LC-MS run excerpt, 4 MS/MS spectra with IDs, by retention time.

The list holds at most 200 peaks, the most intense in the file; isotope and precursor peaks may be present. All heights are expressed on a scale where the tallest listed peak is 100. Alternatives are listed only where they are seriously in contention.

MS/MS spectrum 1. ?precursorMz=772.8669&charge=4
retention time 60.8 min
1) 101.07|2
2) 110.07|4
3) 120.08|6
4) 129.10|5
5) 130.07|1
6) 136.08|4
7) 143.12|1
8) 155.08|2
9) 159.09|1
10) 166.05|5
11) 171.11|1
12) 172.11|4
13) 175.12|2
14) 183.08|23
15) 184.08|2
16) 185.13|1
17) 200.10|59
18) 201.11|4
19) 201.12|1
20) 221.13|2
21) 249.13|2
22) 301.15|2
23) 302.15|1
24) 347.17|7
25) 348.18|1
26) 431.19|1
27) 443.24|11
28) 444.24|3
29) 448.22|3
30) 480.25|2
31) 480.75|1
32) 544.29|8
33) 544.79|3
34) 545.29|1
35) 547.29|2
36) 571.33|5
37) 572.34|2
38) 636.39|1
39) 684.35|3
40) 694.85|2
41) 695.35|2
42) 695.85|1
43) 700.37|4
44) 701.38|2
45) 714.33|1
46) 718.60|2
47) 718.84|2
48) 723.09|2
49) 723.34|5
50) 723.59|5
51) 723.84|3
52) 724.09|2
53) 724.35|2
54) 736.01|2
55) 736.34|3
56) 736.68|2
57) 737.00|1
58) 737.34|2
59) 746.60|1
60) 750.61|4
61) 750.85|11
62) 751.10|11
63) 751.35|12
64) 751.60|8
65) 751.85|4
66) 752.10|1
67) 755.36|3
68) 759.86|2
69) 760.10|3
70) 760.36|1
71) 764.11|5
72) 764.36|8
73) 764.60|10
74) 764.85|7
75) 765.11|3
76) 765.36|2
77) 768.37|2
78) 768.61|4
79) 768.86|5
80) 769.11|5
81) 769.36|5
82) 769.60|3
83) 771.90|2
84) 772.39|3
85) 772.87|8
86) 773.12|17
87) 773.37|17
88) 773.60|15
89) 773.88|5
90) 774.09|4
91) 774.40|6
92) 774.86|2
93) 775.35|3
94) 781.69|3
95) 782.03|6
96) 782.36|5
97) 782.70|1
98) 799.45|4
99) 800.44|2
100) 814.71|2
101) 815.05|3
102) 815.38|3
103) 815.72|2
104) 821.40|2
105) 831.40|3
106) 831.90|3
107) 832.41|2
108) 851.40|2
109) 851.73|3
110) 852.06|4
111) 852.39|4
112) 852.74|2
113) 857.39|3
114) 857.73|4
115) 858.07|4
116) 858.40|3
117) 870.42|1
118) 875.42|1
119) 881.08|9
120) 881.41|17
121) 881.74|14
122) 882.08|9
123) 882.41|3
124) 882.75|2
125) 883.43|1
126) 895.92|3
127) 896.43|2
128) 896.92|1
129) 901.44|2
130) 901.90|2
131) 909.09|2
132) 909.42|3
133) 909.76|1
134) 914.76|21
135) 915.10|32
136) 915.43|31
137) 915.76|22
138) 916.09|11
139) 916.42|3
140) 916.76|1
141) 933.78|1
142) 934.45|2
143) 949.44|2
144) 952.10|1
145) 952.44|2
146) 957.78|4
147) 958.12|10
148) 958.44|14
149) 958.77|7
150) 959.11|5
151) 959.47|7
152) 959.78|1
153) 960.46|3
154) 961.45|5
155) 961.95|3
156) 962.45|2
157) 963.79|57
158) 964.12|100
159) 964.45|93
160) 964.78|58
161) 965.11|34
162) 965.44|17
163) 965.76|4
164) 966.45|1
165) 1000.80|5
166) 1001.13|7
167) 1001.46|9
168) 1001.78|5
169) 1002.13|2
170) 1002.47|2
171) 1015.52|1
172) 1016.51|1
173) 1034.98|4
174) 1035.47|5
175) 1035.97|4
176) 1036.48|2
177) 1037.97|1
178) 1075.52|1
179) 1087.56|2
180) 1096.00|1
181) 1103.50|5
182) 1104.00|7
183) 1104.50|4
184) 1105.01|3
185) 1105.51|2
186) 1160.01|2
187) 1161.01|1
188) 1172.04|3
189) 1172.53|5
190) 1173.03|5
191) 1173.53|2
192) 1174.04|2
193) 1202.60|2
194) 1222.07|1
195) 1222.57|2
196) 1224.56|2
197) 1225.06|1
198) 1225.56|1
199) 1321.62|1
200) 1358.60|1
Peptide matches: {"AQFTAQVHHFMELC[Carbamidomethyl]WDKC[Carbamidomethyl]VEKPGNR": "very strong"}
Theoretical neutral mass: 3087.4266 Da | Explained intensity: 67% | Bonds covered: 21 of 24 | Source protein: Mitochondrial import inner membrane translocase subunit Tim8 B (TIMM8B, Q9Y5J9) | Taxon: Homo sapiens
Labelled peaks: 175.12 [y1 +R] | 443.24 [y4 +PGN] | 571.33 [y5 +K] | 700.37 [y6 +E] | 799.45 [y7 +V] | 959.47 [y8 +C[Carbamidomethyl]] | 480.25 [y8(2+)] | 1087.56 [y9 +K] | 544.29 [y9(2+)] | 1202.60 [y10 +D] | 694.85 [y11(2+) +W] | 774.86 [y12(2+) +C[Carbamidomethyl]] | 831.40 [y13(2+) +L] | 895.92 [y14(2+) +E] | 961.45 [y15(2+) +M] | 1034.98 [y16(2+) +F] | 1103.50 [y17(2+) +H] | 736.01 [y17(3+)] | 1172.04 [y18(2+) +H] | 781.69 [y18(3+)] | 814.71 [y19(3+) +V] | 857.39 [y20(3+) +Q] | 881.08 [y21(3+) +A] | 914.76 [y22(3+) +T] | 963.79 [y23(3+) +F] | 723.09 [y23(4+)] | 200.10 [b2 +AQ] | 347.17 [b3 +F] | 448.22 [b4 +T] | 883.43 [b8] | 714.33 [b12(2+)] | 183.08 [b2-17] | 431.19 [b4-17] | 172.11 [a2] | 768.37 [prec-18(4+)] | 768.61 [prec-17(4+)] | 772.87 [prec(4+)] | 155.08 [internal PG] | 110.07 [imm. H] | 120.08 [imm. F] | 159.09 [imm. W] | 184.08 [b2-17+i] | 201.11 [b2+i] | 348.18 [b3+i] | 444.24 [y4+i] | 480.75 [y8(2+)+i] | 544.79 [y9(2+)+i] | 545.29 [y9(2+)+2i] | 572.34 [y5+i] | 695.35 [y11(2+)+i] | 695.85 [y11(2+)+2i] | 701.38 [y6+i] | 723.34 [y23(4+)+i] | 723.59 [y23(4+)+2i] | 723.84 [y23(4+)+3i] | 768.86 [prec-17(4+)+i] | 769.11 [prec-17(4+)+2i] | 769.36 [prec-17(4+)+3i] | 773.12 [prec(4+)+i] | 773.37 [prec(4+)+2i] | 782.03 [y18(3+)+i] | 782.36 [y18(3+)+2i] | 782.70 [y18(3+)+3i] | 815.05 [y19(3+)+i] | 815.38 [y19(3+)+2i] | 815.72 [y19(3+)+3i] | 831.90 [y13(2+)+i] | 832.41 [y13(2+)+2i] | 881.41 [y21(3+)+i] | 881.74 [y21(3+)+2i] | 882.08 [y21(3+)+3i] | 896.43 [y14(2+)+i] | 896.92 [y14(2+)+2i] | 915.10 [y22(3+)+i] | 915.43 [y22(3+)+2i] | 915.76 [y22(3+)+3i] | 961.95 [y15(2+)+i] | 962.45 [y15(2+)+2i] | 964.12 [y23(3+)+i] | 964.45 [y23(3+)+2i] | 964.78 [y23(3+)+3i] | 1035.47 [y16(2+)+i] | 1035.97 [y16(2+)+2i] | 1036.48 [y16(2+)+3i] | 1104.00 [y17(2+)+i] | 1104.50 [y17(2+)+2i] | 1105.01 [y17(2+)+3i] | 1172.53 [y18(2+)+i] | 1173.03 [y18(2+)+2i] | 1173.53 [y18(2+)+3i]

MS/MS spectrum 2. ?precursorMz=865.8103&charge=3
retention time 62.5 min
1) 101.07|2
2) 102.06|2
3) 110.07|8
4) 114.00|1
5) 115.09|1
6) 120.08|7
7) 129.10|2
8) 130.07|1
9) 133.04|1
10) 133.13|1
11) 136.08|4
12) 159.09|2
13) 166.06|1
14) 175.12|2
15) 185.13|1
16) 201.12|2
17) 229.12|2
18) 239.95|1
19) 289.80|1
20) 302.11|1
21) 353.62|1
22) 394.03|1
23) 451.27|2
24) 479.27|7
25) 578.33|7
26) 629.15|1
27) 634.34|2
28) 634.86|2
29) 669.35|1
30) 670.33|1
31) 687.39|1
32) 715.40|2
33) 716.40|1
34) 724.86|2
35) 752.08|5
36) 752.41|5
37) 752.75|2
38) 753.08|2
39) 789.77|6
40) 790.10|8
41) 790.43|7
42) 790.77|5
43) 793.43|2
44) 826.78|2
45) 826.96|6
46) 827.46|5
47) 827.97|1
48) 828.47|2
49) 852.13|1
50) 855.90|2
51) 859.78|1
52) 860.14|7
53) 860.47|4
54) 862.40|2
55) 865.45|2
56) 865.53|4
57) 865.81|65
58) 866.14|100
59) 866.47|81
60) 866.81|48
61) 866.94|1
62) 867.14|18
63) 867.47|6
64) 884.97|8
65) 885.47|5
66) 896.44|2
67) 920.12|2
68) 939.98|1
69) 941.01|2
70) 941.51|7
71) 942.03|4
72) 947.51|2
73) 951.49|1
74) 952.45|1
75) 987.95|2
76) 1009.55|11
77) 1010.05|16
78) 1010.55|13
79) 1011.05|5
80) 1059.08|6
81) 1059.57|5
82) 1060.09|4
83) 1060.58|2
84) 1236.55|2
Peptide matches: {"VELHVHLDGSIKPETILYYGRR": "strong"}
Theoretical neutral mass: 2594.3969 Da | Explained intensity: 81% | Bonds covered: 10 of 21 | Source protein: Adenosine deaminase (ADA, P00813) | Taxon: Homo sapiens
Labelled peaks: 175.12 [y1 +R] | 634.34 [y10(2+)] | 826.96 [y14(2+)] | 941.01 [y16(2+) +LD] | 1009.55 [y17(2+) +H] | 1059.08 [y18(2+) +V] | 752.08 [y19(3+) +H] | 789.77 [y20(3+) +L] | 229.12 [b2 +VE] | 479.27 [b4 +LH] | 578.33 [b5 +V] | 715.40 [b6 +H] | 884.97 [b16(2+)] | 941.51 [b17(2+) +L] | 201.12 [a2] | 451.27 [a4] | 860.14 [prec-17(3+)] | 865.81 [prec(3+)] | 102.06 [imm. E] | 110.07 [imm. H] | 136.08 [imm. Y] | 716.40 [b6+i] | 752.41 [y19(3+)+i] | 790.10 [y20(3+)+i] | 790.43 [y20(3+)+2i] | 790.77 [y20(3+)+3i] | 827.46 [y14(2+)+i] | 860.47 [prec-17(3+)+i] | 866.14 [prec(3+)+i] | 866.47 [prec(3+)+2i] | 866.81 [prec(3+)+3i] | 885.47 [b16(2+)+i] | 1010.05 [y17(2+)+i] | 1010.55 [y17(2+)+2i] | 1011.05 [y17(2+)+3i] | 1059.57 [y18(2+)+i]

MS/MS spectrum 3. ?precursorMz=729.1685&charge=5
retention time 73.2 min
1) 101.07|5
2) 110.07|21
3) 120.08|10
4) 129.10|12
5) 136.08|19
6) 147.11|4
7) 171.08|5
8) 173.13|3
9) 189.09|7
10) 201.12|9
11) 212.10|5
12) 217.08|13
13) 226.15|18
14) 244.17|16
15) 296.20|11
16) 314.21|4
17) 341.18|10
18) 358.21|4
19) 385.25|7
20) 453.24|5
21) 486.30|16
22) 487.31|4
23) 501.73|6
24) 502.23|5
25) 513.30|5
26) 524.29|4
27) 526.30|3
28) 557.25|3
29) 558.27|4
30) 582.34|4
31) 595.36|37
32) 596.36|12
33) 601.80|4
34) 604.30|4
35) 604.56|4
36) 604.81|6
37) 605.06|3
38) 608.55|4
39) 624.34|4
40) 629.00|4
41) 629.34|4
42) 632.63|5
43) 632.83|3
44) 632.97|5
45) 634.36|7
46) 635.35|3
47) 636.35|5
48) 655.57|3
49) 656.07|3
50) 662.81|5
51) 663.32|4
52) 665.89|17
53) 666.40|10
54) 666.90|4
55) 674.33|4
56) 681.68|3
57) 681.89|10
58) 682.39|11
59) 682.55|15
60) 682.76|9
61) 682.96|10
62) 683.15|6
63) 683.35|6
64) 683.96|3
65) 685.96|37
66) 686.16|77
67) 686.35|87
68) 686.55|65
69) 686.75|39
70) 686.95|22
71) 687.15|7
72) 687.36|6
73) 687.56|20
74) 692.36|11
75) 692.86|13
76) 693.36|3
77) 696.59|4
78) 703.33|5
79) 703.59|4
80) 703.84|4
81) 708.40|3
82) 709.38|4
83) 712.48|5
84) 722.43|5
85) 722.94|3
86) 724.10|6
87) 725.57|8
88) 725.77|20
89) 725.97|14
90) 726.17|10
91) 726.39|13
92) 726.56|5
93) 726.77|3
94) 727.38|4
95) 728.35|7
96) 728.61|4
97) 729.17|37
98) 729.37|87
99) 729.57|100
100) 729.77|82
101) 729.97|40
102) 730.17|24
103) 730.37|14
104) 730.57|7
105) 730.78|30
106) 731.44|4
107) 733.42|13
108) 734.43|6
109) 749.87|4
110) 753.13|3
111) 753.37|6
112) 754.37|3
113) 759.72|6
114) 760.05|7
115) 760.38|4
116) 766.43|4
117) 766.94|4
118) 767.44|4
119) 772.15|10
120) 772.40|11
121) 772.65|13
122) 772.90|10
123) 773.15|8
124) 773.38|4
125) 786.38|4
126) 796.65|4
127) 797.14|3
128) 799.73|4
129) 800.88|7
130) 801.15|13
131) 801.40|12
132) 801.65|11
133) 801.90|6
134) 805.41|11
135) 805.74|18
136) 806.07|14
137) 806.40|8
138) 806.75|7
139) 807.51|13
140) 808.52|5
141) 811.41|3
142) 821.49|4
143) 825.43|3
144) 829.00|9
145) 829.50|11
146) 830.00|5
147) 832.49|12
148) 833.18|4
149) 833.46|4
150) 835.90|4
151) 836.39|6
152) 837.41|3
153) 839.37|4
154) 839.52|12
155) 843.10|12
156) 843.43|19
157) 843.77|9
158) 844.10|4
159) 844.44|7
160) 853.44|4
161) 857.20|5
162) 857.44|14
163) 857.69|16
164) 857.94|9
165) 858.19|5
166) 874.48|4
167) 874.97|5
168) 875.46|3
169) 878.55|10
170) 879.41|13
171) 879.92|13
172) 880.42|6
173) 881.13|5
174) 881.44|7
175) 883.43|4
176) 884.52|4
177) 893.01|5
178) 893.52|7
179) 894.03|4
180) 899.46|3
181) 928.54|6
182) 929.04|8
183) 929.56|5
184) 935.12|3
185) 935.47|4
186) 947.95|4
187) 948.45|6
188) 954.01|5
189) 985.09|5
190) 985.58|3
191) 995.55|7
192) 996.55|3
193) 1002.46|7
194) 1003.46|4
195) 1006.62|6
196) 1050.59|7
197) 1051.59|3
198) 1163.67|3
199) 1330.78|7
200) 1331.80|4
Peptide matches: {"TDPKDPANYILHAVLVHSGDN[Deamidated]HGGHYVVYLNPK": "very strong"}
Theoretical neutral mass: 3640.8063 Da | Explained intensity: 36% | Bonds covered: 19 of 32 | Source protein: Ubiquitin carboxyl-terminal hydrolase 7 (USP7, Q93009) | Taxon: Homo sapiens
Labelled peaks: 147.11 [y1 +K] | 244.17 [y2 +P] | 358.21 [y3 +N] | 634.36 [y5 +YL] | 733.42 [y6 +V] | 832.49 [y7 +V] | 995.55 [y8 +Y] | 692.36 [y12(2+)] | 749.87 [y13(2+) +N[Deamidated]] | 835.90 [y15(2+) +GD] | 947.95 [y17(2+) +HS] | 759.72 [y21(3+)] | 805.41 [y22(3+) +H] | 843.10 [y23(3+) +L] | 217.08 [b2 +TD] | 557.25 [b5 +PKD] | 1002.46 [b9] | 501.73 [b9(2+)] | 558.27 [b10(2+) +I] | 683.35 [b12(2+) +LH] | 874.48 [b16(2+)] | 629.00 [b17(3+) +H] | 837.41 [b24(3+)] | 129.10 [y1-18] | 226.15 [y2-18] | 341.18 [y3-17] | 189.09 [a2] | 725.57 [prec-18(5+)] | 725.77 [prec-17(5+)] | 729.17 [prec(5+)] | 110.07 [imm. H] | 136.08 [imm. Y] | 502.23 [b9(2+)+i] | 629.34 [b17(3+)+i] | 692.86 [y12(2+)+i] | 693.36 [y12(2+)+2i] | 725.97 [prec-17(5+)+i] | 726.17 [prec-17(5+)+2i] | 729.37 [prec(5+)+i] | 729.57 [prec(5+)+2i] | 729.77 [prec(5+)+3i] | 734.43 [y6+i] | 760.05 [y21(3+)+i] | 760.38 [y21(3+)+2i] | 805.74 [y22(3+)+i] | 806.07 [y22(3+)+2i] | 806.40 [y22(3+)+3i] | 843.43 [y23(3+)+i] | 843.77 [y23(3+)+2i] | 844.10 [y23(3+)+3i] | 948.45 [y17(2+)+i] | 1003.46 [b9+i]

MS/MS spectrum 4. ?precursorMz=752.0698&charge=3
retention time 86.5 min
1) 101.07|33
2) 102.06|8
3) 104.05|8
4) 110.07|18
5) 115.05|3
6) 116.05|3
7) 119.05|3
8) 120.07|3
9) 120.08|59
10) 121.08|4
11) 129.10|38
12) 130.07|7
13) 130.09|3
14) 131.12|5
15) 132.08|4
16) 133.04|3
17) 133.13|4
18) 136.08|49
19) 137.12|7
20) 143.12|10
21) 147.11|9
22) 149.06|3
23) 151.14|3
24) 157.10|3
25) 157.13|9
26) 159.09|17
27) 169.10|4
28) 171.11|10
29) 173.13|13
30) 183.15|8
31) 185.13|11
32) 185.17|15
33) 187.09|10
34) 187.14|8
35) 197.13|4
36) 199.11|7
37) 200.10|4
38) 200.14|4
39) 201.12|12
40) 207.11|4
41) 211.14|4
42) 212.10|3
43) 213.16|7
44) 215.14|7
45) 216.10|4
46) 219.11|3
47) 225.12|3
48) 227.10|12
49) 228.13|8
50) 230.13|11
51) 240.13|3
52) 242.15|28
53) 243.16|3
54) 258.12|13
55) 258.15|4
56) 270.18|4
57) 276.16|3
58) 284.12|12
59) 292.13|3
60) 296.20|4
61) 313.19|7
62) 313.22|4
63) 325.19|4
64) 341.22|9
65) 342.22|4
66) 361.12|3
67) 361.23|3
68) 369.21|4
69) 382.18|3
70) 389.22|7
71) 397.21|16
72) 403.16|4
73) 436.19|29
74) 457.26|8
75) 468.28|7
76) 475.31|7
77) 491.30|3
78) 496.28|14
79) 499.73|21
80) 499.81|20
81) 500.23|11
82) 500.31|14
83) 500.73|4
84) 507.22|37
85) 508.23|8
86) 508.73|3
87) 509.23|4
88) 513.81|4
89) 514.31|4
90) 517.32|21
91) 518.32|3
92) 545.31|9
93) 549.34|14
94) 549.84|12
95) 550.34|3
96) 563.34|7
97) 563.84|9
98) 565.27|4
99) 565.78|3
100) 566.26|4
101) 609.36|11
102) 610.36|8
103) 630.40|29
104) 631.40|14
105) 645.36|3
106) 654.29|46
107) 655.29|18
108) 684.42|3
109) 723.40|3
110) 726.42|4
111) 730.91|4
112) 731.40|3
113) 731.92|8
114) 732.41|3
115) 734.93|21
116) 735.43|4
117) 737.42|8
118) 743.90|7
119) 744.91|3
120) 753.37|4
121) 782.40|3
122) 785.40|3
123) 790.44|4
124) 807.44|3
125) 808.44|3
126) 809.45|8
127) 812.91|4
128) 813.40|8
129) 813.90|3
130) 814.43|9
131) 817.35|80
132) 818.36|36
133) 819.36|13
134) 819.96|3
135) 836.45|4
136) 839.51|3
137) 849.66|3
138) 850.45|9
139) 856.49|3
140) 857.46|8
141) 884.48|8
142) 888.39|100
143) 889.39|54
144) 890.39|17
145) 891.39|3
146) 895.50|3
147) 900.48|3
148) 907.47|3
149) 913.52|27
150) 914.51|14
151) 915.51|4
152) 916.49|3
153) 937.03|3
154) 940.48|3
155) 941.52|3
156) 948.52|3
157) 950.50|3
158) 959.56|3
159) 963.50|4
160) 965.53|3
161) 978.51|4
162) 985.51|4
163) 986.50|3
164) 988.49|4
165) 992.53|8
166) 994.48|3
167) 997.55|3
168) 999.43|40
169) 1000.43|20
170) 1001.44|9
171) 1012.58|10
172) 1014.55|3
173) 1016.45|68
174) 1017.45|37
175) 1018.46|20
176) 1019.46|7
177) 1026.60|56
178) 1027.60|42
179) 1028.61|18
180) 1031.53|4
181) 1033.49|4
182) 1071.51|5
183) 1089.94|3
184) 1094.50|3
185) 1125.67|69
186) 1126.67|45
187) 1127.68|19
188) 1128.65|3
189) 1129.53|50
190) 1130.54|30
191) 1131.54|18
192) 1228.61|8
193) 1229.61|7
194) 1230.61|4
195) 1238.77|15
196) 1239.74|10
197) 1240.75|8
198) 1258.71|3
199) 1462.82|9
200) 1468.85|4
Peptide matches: {"LKALGFPEGLVIQAYFAC[Carbamidomethyl]EK": "very strong"}
Theoretical neutral mass: 2253.1868 Da | Explained intensity: 71% | Bonds covered: 14 of 19 | Source protein: UV excision repair protein RAD23 homolog B (RAD23B, P54727) | Taxon: Homo sapiens
Labelled peaks: 147.11 [y1 +K] | 276.16 [y2 +E] | 436.19 [y3 +C[Carbamidomethyl]] | 507.22 [y4 +A] | 654.29 [y5 +F] | 817.35 [y6 +Y] | 888.39 [y7 +A] | 1016.45 [y8 +Q] | 1129.53 [y9 +I] | 565.27 [y9(2+)] | 1228.61 [y10 +V] | 812.91 [y14(2+)] | 313.22 [b3 +LKA] | 630.40 [b6 +LGF] | 856.49 [b8 +PE] | 913.52 [b9 +G] | 457.26 [b9(2+)] | 1026.60 [b10 +L] | 513.81 [b10(2+)] | 1125.67 [b11 +V] | 563.34 [b11(2+)] | 1238.77 [b12 +I] | 129.10 [y1-18] | 130.09 [y1-17] | 258.15 [y2-18] | 999.43 [y8-17] | 499.73 [y8-18(2+)] | 296.20 [b3-17] | 895.50 [b9-18] | 143.12 [internal LG-28] | 157.13 [internal AL-28] | 171.11 [internal LG] | 185.13 [internal AL] | 185.17 [internal LV-28] | 199.11 [internal PE-28] | 200.10 [internal QA] | 200.14 [internal KA] | 213.16 [internal LV] | 219.11 [internal FA] | 227.10 [internal PE] | 242.15 [internal IQ] | 270.18 [internal GLV] | 284.12 [internal PEG] | 313.19 [internal IQA] | 341.22 [internal VIQ] | 361.12 [internal AC[Carbamidomethyl]E] | 382.18 [internal AYF] | 389.22 [internal ALGF] | 397.21 [internal PEGL] | 496.28 [internal PEGLV] | 609.36 [internal PEGLVI] | 101.07 [imm. Q] | 102.06 [imm. E] | 120.08 [imm. F] | 133.04 [imm. C(cam)] | 136.08 [imm. Y] | 121.08 [imm. F+i] | 243.16 [internal IQ+i] | 500.23 [y8-18(2+)+i] | 500.73 [y8-18(2+)+2i] | 508.23 [y4+i] | 509.23 [y4+2i] | 514.31 [b10(2+)+i] | 563.84 [b11(2+)+i] | 610.36 [internal PEGLVI+i] | 631.40 [b6+i] | 655.29 [y5+i] | 813.40 [y14(2+)+i] | 813.90 [y14(2+)+2i] | 818.36 [y6+i] | 819.36 [y6+2i] | 889.39 [y7+i] | 890.39 [y7+2i] | 891.39 [y7+3i] | 1000.43 [y8-17+i] | 1017.45 [y8+i] | 1018.46 [y8+2i] | 1019.46 [y8+3i] | 1027.60 [b10+i] | 1028.61 [b10+2i] | 1126.67 [b11+i] | 1127.68 [b11+2i] | 1130.54 [y9+i] | 1131.54 [y9+2i] | 1229.61 [y10+i] | 1230.61 [y10+2i]

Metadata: Sample from Homo sapiens. Recorded for this sample: strain: Jurkat; extract: K-GG peptide immunoprecipitation; method: SILAC triple labelling (light/medium/heavy), basic reversed-phase fractionation; fraction: basic reversed-phase fraction 3. For digestion, trypsin was used. Precursor fragmentation: HCD.